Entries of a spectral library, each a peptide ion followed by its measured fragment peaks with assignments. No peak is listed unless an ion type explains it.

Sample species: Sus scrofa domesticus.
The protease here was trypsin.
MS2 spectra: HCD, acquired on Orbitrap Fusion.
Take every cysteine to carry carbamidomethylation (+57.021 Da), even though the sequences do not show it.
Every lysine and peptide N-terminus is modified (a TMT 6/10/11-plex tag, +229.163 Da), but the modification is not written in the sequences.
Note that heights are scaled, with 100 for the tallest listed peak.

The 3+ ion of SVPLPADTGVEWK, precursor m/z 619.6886
102.0549	3	E immonium
141.1021	7	int PA-CO
159.0915	11	W immonium
169.0970	7	int PA
199.0712	3	int DT-H2O
201.1231	3	int VE-CO
217.0816	2	int DT
229.1180	3	int VE
230.1699	34	intact tag
273.1683	3	y2-NH3²⁺
284.1239	29	int PAD
289.2072	2	a1
317.2021	11	b1
376.2754	60	y1
385.1714	2	int PADT
388.2756	8	a2
398.2589	3	b2-H2O
416.2704	48	b2
442.1931	3	int PADTG
513.3232	8	b3
562.3547	44	y2
598.4119	18	a4
626.4066	100	b4
673.3861	8	y3-H2O
691.3968	36	y3
766.5036	2	a6
790.4636	6	y4
794.4959	8	b6
847.4855	9	y5
909.5219	9	b7
948.5346	3	y6
1010.5696	2	b8
1063.5593	3	y7
1067.5913	9	b9
Confidence in the match: very high, 99%

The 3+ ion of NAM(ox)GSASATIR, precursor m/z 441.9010
112.0866	10	R-NH3 immonium
158.0920	20	y1-NH3
175.1185	59	y1
230.1698	55	intact tag
271.1765	13	y2-NH3
344.2129	46	b1
387.2560	26	a2
389.2479	18	y3
415.2497	100	b2
460.2914	16	y4
547.3189	34	y5
562.2876	12	b3
618.3561	29	y6
Confidence in the match: very high, 99%

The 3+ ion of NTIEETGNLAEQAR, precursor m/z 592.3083
101.0707	6	Q immonium
102.0548	23	E immonium
158.0923	8	y1-NH3
159.0760	7	int TG
172.0715	5	int GN
173.0918	5	int AE-CO
175.1189	28	y1
201.0867	5	int AE
213.0868	7	int ET-H2O
229.1290	6	y2-NH3
230.1699	51	intact tag
231.0976	5	int ET
241.0808	9	int EE-H2O
246.1557	11	y2
259.0920	7	int EE
273.1190	6	int TGN
329.1455	7	int AEQ
344.2121	13	b1
357.1876	10	y3-NH3
374.2146	25	y3
417.2662	13	a2
445.2608	85	b2
485.2475	6	y4-H2O
503.2572	42	y4
530.3509	12	a3
540.3328	6	b3-H2O
558.3447	62	b3
574.2941	95	y5
659.3932	13	a4
687.3846	100	b4
788.4356	15	a5
801.4213	17	y7
816.4294	52	b5
841.4147	12	y8-NH3
858.4415	32	y8
917.4810	10	b6
942.4625	7	y9-NH3
959.4827	9	y9
974.4984	12	b7
1070.5273	7	b8-H2O
1088.5387	16	b8
Confidence in the match: very high, 99%